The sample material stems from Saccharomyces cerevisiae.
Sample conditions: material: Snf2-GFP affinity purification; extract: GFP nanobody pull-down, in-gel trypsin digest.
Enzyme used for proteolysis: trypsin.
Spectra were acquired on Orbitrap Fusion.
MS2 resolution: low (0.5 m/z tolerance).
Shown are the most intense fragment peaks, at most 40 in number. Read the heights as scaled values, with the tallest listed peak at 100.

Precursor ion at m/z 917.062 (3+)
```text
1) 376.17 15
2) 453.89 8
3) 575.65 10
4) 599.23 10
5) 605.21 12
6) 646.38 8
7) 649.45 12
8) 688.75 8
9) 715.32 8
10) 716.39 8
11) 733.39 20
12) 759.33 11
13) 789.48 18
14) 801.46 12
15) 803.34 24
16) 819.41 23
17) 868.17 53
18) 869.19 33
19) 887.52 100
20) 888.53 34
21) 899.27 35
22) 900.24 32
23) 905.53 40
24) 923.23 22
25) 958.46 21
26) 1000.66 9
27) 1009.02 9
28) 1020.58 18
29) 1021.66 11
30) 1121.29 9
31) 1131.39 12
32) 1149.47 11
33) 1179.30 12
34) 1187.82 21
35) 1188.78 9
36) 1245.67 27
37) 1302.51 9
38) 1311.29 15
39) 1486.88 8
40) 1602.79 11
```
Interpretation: KYDEITHPPSTTDDEN[Deamidated]GDKNDN[Deamidated]GGK
Match confidence: probable
Alternative assignments: n/a
Modified residues: deamidation on N16 and deamidation on N22 | Elemental formula: C112H169N31O50 | Monoisotopic mass: 2748.1635 Da | Share of listed intensity explained: 49% | From protein: SWI/SNF complex subunit SWI3 (SWI3, P32591) | Species: Saccharomyces cerevisiae | Residues whose order the peaks leave open: Y2-I5, P8-D14, G17-D18, N20-D21, N22-K25
Assignments: 376.17 = y4+; 605.21 = y6+; 649.45 = b5+; 715.32 = y7-H2O+; 733.39 = y7+; 887.52 = b7+; 888.53 = b7+ isotope; 905.53 = y9+; 923.23 = b16++ or y18-H2O++; 1000.66 = y19++; 1009.02 = b18++; 1020.58 = y10+; 1021.66 = y10+ isotope; 1121.29 = b20-H2O++; 1131.39 = y11-H2O+; 1149.47 = y11+; 1187.82 = b21++; 1311.29 = y24++